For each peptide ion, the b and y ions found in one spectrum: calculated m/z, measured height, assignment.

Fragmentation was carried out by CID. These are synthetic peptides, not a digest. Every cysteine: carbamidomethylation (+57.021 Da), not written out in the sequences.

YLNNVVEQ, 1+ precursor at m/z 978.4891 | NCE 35
375.19 / 3.0 = y3; 391.20 / 5.0 = b3; 474.26 / 9.0 = y4;
505.24 / 10.0 = b4; 588.30 / 10.0 = y5; 604.31 / 100.0 = b5;
702.34 / 20.0 = y6; 703.38 / 84.0 = b6; 815.43 / 95.0 = y7;
832.42 / 89.0 = b7

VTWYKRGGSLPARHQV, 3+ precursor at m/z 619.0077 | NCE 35
201.12 / 4.5 = b2; 270.16 / 1.5 = y4++; 354.20 / 27.3 = y6++;
383.20 / 3.0 = y3; 387.20 / 3.0 = b3; 410.74 / 3.0 = y7++;
417.73 / 1.5 = b6++; 474.76 / 15.1 = b8++; 482.77 / 3.0 = y9++;
511.28 / 4.5 = y10++; 539.30 / 4.5 = y4; 550.27 / 3.0 = b4;
574.81 / 24.2 = b10++; 589.33 / 42.4 = y11++; 610.34 / 15.1 = y5;
653.38 / 33.3 = y12++; 707.39 / 97.0 = y6; 734.91 / 81.8 = y13++;
736.91 / 13.6 = b13++; 805.44 / 25.8 = b14++; 820.48 / 7.6 = y7;
827.95 / 100.0 = y14++; 834.46 / 1.5 = b6; 869.47 / 4.5 = b15++;
878.47 / 39.4 = y15++; 907.51 / 1.5 = y8; 948.51 / 16.7 = b8;
964.53 / 4.5 = y9; 1021.55 / 3.0 = y10; 1148.62 / 9.1 = b10

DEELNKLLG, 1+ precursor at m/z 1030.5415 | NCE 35
374.12 / 5.0 = b3; 430.30 / 2.0 = y4; 487.20 / 6.0 = b4;
544.35 / 3.0 = y5; 601.25 / 9.0 = b5; 657.43 / 3.0 = y6;
729.34 / 16.0 = b6; 786.47 / 6.0 = y7; 842.43 / 69.0 = b7;
915.51 / 13.0 = y8; 955.51 / 100.0 = b8

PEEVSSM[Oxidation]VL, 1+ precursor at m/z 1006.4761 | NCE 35
356.15 / 23.0 = b3; 378.21 / 2.0 = y3; 455.21 / 42.0 = b4;
542.25 / 16.0 = b5; 552.27 / 7.0 = y5; 629.28 / 7.0 = b6;
651.34 / 6.0 = y6; 776.31 / 38.0 = b7; 780.38 / 5.0 = y7;
875.38 / 100.0 = b8

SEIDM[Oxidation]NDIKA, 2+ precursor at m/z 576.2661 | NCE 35
217.08 / 33.0 = b2; 218.15 / 35.0 = y2; 330.17 / 11.0 = b3;
331.23 / 21.0 = y3; 445.19 / 7.0 = b4; 446.26 / 7.0 = y4;
468.23 / 69.0 = y8++; 531.74 / 6.0 = b9++; 532.75 / 3.0 = y9++;
560.30 / 10.0 = y5; 592.23 / 4.0 = b5; 706.27 / 3.0 = b6;
707.34 / 17.0 = y6; 821.30 / 24.0 = b7; 822.37 / 77.0 = y7;
934.38 / 66.0 = b8; 935.45 / 100.0 = y8

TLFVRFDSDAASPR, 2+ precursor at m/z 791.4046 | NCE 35
272.17 / 4.0 = y2; 359.20 / 3.0 = y3; 362.21 / 3.0 = b3;
430.24 / 8.0 = y4; 483.76 / 4.0 = b8++; 501.28 / 93.0 = y5;
561.27 / 2.0 = y10++; 610.80 / 2.0 = y11++; 616.30 / 2.0 = y6;
617.38 / 6.0 = b5; 684.34 / 3.0 = y12++; 703.34 / 45.0 = y7;
704.35 / 8.0 = b13++; 740.88 / 1.0 = y13++; 764.45 / 3.0 = b6;
818.36 / 7.0 = y8; 879.47 / 49.0 = b7; 965.43 / 18.0 = y9;
966.50 / 5.0 = b8; 1081.53 / 100.0 = b9; 1152.57 / 4.0 = b10;
1223.61 / 7.0 = b11; 1310.64 / 11.0 = b12; 1407.69 / 6.0 = b13

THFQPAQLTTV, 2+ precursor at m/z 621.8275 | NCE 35
219.13 / 48.0 = y2; 239.11 / 4.0 = b2; 320.18 / 24.0 = y3;
386.18 / 4.0 = b3; 433.27 / 40.0 = y4; 462.24 / 20.0 = b8++;
512.76 / 72.0 = b9++; 514.24 / 100.0 = b4; 561.32 / 16.0 = y5;
563.29 / 100.0 = b10++; 682.33 / 24.0 = b6; 729.41 / 96.0 = y7;
810.39 / 84.0 = b7; 923.47 / 88.0 = b8; 1024.52 / 92.0 = b9

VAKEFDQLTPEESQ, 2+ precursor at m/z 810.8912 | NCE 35
363.15 / 2.0 = y3; 575.32 / 6.0 = b5; 589.25 / 95.0 = y5;
690.35 / 37.0 = b6; 694.34 / 4.0 = b12++; 725.84 / 3.0 = y12++;
737.86 / 4.0 = b13++; 761.36 / 5.0 = y13++; 803.38 / 1.0 = y7;
818.40 / 1.0 = b7; 931.49 / 35.0 = b8; 1032.54 / 100.0 = b9;
1046.46 / 4.0 = y9; 1193.53 / 1.0 = y10; 1258.63 / 5.0 = b11;
1322.57 / 2.0 = y11; 1387.67 / 7.0 = b12; 1474.71 / 3.0 = b13